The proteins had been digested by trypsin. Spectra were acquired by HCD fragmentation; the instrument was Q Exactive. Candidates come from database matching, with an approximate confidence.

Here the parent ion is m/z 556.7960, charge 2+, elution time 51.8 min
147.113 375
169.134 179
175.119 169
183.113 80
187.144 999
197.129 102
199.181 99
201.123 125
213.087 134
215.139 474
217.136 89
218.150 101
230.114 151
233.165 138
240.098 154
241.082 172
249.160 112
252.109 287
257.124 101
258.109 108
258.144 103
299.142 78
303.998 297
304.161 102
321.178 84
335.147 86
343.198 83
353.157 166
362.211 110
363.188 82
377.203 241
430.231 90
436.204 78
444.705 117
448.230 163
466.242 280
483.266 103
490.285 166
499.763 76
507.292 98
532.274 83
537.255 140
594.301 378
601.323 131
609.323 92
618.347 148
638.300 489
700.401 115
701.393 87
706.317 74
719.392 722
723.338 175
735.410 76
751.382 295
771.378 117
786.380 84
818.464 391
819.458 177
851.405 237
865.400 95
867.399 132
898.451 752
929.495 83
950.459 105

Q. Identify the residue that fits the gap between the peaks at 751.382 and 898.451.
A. The gap is 147.069, which matches phenylalanine (F), residue mass 147.068.

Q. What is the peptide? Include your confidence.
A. TLFITTDSSK
Match confidence: 0.99
Next best: n/a

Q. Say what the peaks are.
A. [(147.113, "y1"), (187.144, "a2"), (197.129, "b2-H2O"), (215.139, "b2"), (321.178, "y3"), (362.211, "b3"), (436.204, "y4"), (537.255, "y5"), (638.300, "y6"), (751.382, "y7"), (898.451, "y8")]
Probably mixed in: NHTLQEQVTQLTEK (3+), giving b2 252.109, b3 353.157, y3 377.203, b4 466.242, y4 490.285, b5 594.301, y5 618.347, y6 719.392, b6 723.338, y7 818.464, b7 851.405